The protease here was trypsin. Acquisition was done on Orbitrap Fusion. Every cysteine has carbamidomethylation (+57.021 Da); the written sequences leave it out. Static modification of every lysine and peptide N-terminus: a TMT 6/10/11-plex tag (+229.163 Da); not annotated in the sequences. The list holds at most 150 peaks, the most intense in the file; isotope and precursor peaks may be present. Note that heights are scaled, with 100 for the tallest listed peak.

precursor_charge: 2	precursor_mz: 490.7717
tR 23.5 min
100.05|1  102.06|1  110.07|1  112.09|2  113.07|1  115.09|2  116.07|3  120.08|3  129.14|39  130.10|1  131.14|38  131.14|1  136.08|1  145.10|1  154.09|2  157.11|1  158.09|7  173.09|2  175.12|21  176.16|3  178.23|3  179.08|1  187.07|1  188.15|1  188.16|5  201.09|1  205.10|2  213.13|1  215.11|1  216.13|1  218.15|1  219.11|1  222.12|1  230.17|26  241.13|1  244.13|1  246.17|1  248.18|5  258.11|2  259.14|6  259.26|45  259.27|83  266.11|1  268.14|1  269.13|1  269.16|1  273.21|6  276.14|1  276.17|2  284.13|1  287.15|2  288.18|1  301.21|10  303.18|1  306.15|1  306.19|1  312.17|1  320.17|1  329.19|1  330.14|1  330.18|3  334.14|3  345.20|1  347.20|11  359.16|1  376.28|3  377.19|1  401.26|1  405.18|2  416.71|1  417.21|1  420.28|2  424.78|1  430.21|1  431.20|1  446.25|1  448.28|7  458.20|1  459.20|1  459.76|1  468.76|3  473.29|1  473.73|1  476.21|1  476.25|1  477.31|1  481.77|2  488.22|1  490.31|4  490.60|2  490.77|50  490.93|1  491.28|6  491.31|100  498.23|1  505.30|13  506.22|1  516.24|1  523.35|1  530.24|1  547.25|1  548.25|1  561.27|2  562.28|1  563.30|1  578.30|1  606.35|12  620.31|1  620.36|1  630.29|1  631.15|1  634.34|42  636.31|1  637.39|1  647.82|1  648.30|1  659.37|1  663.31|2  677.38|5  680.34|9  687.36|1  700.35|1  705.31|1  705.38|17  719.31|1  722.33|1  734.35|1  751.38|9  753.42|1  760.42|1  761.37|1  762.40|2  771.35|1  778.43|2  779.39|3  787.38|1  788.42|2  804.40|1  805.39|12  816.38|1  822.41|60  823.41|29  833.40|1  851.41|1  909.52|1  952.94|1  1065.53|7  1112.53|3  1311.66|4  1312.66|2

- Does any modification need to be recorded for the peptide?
  None to report.

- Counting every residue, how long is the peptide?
  Peptide length = 7 residues.

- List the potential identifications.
  AFGEATR (0.99)

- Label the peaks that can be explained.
  y1 = 175.12; y2 = 276.17; y3 = 347.20; y4 = 476.25; y6 = 680.34; b1 = 301.21; b2 = 448.28; b3 = 505.30; b4 = 634.34; b5 = 705.38; y1-H2O = 157.11; y1-NH3 = 158.09; y2-NH3 = 259.14; y3-H2O = 329.19; y3-NH3 = 330.18; y5-NH3 = 516.24; y6-NH3 = 663.31; b5-H2O = 687.36; b6-H2O = 788.42; a1 = 273.21; a2 = 420.28; a3 = 477.31; a4 = 606.35; a5 = 677.38; precursor-H2O^2+ = 481.77; precursor^2+ = 490.77; int(GEA) = 258.11; int(FGE) = 334.14; int(GEAT) = 359.16; int(FGEA) = 405.18; imm. E = 102.06; imm. R-NH3 = 112.09; imm. F = 120.08; intact tag = 230.17; reporter ion = 129.14; reporter ion = 131.14; reporter ion = 131.14; precursor^2+ 13C = 491.28

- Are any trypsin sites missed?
  Missed sites: 0.